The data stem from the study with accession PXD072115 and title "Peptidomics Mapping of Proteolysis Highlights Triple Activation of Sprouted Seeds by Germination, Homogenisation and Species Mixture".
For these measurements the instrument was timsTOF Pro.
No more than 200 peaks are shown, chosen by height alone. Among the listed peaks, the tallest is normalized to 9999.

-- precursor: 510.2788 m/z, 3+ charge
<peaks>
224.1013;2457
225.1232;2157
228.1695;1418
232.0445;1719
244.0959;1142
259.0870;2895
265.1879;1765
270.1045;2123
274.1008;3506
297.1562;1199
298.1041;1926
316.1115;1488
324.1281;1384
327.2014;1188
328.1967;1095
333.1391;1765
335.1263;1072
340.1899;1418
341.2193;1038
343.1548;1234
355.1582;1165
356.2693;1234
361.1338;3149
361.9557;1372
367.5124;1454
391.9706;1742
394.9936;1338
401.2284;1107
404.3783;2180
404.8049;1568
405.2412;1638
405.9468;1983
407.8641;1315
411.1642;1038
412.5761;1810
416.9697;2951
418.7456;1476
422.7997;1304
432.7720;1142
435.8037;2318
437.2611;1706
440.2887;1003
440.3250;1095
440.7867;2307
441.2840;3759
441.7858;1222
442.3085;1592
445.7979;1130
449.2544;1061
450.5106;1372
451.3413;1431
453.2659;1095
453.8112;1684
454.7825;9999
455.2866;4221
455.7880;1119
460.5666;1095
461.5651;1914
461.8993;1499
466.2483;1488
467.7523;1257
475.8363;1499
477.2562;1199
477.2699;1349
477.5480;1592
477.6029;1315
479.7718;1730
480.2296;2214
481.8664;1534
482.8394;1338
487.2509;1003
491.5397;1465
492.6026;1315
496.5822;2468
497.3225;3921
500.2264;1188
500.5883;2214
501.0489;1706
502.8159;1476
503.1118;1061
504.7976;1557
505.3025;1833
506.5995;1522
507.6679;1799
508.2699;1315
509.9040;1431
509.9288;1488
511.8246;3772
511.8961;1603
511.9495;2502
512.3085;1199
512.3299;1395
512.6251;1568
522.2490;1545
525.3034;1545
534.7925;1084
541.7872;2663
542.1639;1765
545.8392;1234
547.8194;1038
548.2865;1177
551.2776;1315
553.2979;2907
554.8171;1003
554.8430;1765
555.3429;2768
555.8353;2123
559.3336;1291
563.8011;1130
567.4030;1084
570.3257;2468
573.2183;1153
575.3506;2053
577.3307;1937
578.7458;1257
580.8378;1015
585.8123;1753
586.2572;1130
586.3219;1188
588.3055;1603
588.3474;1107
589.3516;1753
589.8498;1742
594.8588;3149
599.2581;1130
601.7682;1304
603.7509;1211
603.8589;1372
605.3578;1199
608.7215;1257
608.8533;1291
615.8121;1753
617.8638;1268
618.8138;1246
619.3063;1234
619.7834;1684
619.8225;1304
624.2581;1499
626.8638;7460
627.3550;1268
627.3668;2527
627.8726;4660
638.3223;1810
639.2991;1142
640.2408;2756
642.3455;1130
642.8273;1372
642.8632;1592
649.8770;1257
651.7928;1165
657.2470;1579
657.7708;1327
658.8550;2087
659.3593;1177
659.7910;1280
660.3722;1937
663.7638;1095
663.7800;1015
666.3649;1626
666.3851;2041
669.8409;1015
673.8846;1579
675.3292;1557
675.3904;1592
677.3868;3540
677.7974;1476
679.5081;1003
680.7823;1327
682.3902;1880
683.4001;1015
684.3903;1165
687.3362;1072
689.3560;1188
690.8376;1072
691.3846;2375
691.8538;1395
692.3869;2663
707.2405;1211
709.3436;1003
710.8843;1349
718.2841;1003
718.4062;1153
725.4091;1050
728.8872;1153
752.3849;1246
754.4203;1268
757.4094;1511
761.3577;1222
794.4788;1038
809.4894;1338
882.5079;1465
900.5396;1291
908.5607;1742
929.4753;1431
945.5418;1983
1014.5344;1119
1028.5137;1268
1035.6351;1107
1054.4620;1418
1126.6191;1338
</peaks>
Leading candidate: VKKPIENVISSGEE (medium, 65%); something else (very low, 35%)
Annotation:
  228.1695 b2
  259.0870 y2-H2O
  316.1115 y3-H2O
  356.2693 b3
  405.2412 b7++
  454.7825 b8++
  455.2866 b8++ M+1
  455.7880 b8++ M+2
  477.2562 y13+++
  502.8159 b9-NH3++
  545.8392 b10-H2O++
  554.8430 b10++
  589.3516 b11-H2O++
  589.8498 b11-H2O++ M+1
  617.8638 b12-H2O++
  626.8638 b12++
  627.3668 b12++ M+1
  642.8273 y12-NH3++
  682.3902 b13-H2O++
  691.3846 b13++
  809.4894 b7
  908.5607 b8